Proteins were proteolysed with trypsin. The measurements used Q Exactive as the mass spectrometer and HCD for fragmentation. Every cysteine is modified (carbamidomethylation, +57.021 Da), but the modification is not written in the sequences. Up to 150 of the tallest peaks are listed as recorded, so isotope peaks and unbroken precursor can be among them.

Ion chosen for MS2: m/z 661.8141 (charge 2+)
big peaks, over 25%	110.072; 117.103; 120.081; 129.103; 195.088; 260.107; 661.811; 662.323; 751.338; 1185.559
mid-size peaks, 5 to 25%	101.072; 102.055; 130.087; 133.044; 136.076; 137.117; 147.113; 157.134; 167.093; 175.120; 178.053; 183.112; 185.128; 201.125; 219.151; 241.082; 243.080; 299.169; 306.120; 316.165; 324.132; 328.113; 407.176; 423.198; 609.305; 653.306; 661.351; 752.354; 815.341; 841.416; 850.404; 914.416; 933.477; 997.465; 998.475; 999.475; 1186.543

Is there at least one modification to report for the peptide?
Yes, specifically a heavy SILAC label on R11.

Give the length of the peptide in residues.
Its length is 11 residues.

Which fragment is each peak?
102.055 imm(E), 110.072 imm(H), 167.093 a2, 185.128 y1, 195.088 b2, 299.169 y2, 306.120 b3-H2O, 324.132 b3, 653.306 precursor-NH3 2+, 661.811 precursor 2+, 841.416 y6, 999.475 y8, 1185.559 y10

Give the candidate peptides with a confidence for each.
HGESAWNLENR(+10.01) (99%)

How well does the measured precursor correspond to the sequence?
Against the calculated m/z of 661.8092, the error is +7.4 ppm.

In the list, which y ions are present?
y1, y2, y6, y8 and y10.

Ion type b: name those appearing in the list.
b2 and b3.